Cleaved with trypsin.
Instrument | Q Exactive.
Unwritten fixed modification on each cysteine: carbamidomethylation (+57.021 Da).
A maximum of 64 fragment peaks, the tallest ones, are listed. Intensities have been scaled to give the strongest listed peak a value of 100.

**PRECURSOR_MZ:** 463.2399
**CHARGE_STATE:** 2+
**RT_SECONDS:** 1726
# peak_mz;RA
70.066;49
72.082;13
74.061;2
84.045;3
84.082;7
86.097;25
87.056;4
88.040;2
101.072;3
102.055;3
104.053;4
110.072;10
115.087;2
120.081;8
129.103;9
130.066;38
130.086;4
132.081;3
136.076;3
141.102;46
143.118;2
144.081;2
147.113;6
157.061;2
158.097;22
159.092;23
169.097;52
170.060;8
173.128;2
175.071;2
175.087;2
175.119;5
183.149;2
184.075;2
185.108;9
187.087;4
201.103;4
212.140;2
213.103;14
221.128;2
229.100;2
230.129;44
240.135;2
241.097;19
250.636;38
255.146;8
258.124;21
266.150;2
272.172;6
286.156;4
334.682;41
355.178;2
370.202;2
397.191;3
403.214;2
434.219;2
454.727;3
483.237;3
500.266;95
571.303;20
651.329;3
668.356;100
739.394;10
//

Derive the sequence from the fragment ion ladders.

At charge 2+, a precursor m/z of 463.2399 gives a neutral mass of 924.465 Da.

y ladder (C-terminus first), start = water + proton (19.018):
y1 175.119: +156.101 = R
y2 272.172: +97.053 = P
y3 403.214: +131.042 = M
y4 500.266: +97.052 = P
y5 571.303: +71.037 = A
y6 668.356: +97.053 = P
y7 739.394: +71.038 = A
From: last y ion; to: whole peptide (MH+); difference: 186.08 = W

b series, reading in from the N-terminus, initial value a proton (1.007):
b2 258.124: +257.117 = a gap (could be A + W, or E + Q, in either order)
b3 355.178: +97.054 = P

Peptide: WAPAPMPR | calculated mass: 924.464 Da.

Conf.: almost certain
Fragment matches: 70.066 [P immonium], 104.053 [M immonium], 141.102 [internal-AP-CO], 159.092 [W immonium], 169.097 [internal-AP], 175.119 [y_1], 201.103 [internal-PM-CO], 229.100 [internal-PM], 230.129 [a_2], 240.135 [internal-APA], 250.636 [y_4^2+], 255.146 [y_2-NH3], 258.124 [b_2], 266.150 [internal-PAP], 272.172 [y_2], 286.156 [y_5^2+], 334.682 [y_6^2+], 355.178 [b_3], 370.202 [y_7^2+], 397.191 [internal-PAPM], 403.214 [y_3], 454.727 [precursor-NH3^2+], 483.237 [y_4-NH3], 500.266 [y_4], 571.303 [y_5], 651.329 [y_6-NH3], 668.356 [y_6], 739.394 [y_7]